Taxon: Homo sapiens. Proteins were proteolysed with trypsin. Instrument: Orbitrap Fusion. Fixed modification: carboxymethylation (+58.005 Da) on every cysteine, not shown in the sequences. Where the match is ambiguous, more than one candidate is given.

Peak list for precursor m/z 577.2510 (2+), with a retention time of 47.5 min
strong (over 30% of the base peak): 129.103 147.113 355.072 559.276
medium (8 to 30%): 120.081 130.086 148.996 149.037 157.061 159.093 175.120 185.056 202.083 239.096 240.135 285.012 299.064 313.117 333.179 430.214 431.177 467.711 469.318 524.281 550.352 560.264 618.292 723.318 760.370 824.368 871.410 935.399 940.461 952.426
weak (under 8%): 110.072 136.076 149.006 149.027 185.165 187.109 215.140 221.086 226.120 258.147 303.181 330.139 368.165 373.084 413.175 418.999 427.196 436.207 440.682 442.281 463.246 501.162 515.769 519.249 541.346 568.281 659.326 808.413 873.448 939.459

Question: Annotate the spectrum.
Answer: 147.113 (y1 +K); 333.179 (y3 +GE); 519.249 (y4 +W); 723.318 (y6 +M(+15.99)G); 824.368 (y7 +T); 952.426 (y8 +Q); 202.083 (b2 +SN); 330.139 (b3 +Q); 129.103 (y1-H2O); 130.086 (y1-NH3); 258.147 (y2-H2O); 760.370 (y7-CH4SO); 935.399 (y8-NH3); 467.711 (y8-H2O²⁺); 185.056 (b2-NH3); 313.117 (b3-NH3); 413.175 (b4-H2O); 159.093 (Imm-W)

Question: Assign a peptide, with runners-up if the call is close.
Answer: SNQTM(+15.99)GWGEK
Reliability: confident, 99%
Other possibilities: none

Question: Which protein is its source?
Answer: Mitogen-activated protein kinase kinase kinase kinase 4 (MAP4K4, O95819), residues 1170 to 1179.

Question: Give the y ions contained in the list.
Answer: y1, y3, y4, y6, y7 and y8.

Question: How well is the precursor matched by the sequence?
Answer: The theoretical value, m/z 577.2508, yields a relative error of +0.4 ppm.